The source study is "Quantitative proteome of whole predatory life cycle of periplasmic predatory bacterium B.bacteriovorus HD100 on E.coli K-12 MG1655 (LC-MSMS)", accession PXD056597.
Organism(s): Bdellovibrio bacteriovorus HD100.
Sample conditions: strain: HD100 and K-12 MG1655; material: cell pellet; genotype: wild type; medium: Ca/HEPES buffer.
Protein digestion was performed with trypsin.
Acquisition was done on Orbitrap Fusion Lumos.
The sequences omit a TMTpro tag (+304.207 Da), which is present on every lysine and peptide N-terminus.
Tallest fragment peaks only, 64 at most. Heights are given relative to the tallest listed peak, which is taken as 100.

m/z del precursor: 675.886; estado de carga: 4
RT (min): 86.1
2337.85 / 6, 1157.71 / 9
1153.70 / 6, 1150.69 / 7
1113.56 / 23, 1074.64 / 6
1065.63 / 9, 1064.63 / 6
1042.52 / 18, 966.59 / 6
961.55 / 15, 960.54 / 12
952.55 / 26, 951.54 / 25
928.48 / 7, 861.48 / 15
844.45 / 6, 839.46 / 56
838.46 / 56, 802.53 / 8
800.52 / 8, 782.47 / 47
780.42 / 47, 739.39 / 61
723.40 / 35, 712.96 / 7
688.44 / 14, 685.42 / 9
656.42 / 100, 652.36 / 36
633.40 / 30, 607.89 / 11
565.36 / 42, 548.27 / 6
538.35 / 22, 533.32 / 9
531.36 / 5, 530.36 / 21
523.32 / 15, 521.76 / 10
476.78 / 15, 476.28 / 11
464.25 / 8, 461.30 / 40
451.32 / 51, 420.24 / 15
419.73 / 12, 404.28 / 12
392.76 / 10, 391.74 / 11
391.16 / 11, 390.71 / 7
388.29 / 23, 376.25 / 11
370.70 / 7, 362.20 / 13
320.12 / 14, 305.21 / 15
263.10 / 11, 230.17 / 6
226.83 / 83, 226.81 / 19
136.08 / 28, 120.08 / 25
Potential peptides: {"AFEAGFDAYLPKPFSK": 0.99}
Modified residues: only the fixed ones; Molecular formula: C111[13C]21H197N21[15N]6O32; Matched intensity: 43%; Backbone bonds with an ion: 14 of 15; Species: Bdellovibrio bacteriovorus; Observed mass: 2699.515 Da
Identified fragments:
m/z 656.42: y6^2
m/z 451.32: y1
m/z 780.42: b5
m/z 782.47: y4
m/z 652.36: b3
m/z 723.40: b4
m/z 136.08: Imm-Y
m/z 952.55: y11-17^2
m/z 120.08: Imm-F
m/z 1113.56: b8
m/z 538.35: y2
m/z 1042.52: b7
m/z 523.32: b2
m/z 305.21: whole tag
m/z 320.12: internal-GFD
m/z 391.74: y4^2
m/z 607.89: y5^2
m/z 391.16: internal-AGFD
m/z 376.25: b1
m/z 685.42: y3
m/z 712.96: y7^2